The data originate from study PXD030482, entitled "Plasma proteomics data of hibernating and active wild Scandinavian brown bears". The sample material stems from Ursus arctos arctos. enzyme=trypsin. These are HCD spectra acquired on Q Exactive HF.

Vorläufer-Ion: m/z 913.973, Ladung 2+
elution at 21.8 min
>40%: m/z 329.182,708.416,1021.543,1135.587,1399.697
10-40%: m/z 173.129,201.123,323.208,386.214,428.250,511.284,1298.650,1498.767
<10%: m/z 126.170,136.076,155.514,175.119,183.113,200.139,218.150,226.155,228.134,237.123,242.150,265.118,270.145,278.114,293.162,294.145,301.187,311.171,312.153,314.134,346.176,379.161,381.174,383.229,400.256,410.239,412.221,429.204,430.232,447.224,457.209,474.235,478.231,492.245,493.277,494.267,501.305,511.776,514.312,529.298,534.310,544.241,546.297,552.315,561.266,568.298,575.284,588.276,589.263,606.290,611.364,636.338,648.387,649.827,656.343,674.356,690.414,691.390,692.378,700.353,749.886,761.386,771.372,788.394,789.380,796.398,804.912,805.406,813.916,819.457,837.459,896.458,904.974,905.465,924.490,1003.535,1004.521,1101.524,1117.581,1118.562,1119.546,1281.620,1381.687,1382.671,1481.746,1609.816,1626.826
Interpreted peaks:
immonium Y	136.076
a2	173.129
y1	175.119
b2-H2O	183.113
int QV-CO	200.139
b2	201.123
int PK	226.155
int QV	228.134
int TY-CO	237.123
int IQ	242.150
int TY	265.118
int YN	278.114
a3	301.187
b3-H2O	311.171
b3-NH3	312.153
int PSE	314.134
int PPK	323.208
b3	329.182
int TYN	379.161
y3	386.214
a4	400.256
b4-H2O	410.239
b4	428.250
int VTYN	478.231
int QVTY	492.245
a5	501.305
y4	514.312
b5	529.298
y10++	568.298
y5	611.364
int PSEPPK	636.338
y11++	649.827
b6-H2O	674.356
y6-NH3	691.390
y12++	700.353
y6	708.416
y13++	749.886
b14-NH3++	761.386
b7-H2O	788.394
b7-NH3	789.380
y14-H2O++	804.912
y14-NH3++	805.406
y14++	813.916
y7	837.459
precursor-H2O++	904.974
precursor-NH3++	905.465
y8	924.490
y9-H2O	1003.535
y9-NH3	1004.521
y9	1021.543
b10-H2O	1101.524
y10-H2O	1117.581
y10-NH3	1118.562
y10	1135.587
y11-NH3	1281.620
y11	1298.650
y12-H2O	1381.687
y12-NH3	1382.671
y12	1399.697
y13-NH3	1481.746
y13	1498.767
y14	1626.826
Putative peptide: SIQVTYNPSEPPKPNR
Reliability: 0.99
Mods: none; Elemental formula: C80H127N23O26; Calculated monoisotopic mass: 1825.9323 Da; Bond coverage: 13 of 15; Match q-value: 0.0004; Precursor neutral mass: 1825.931 Da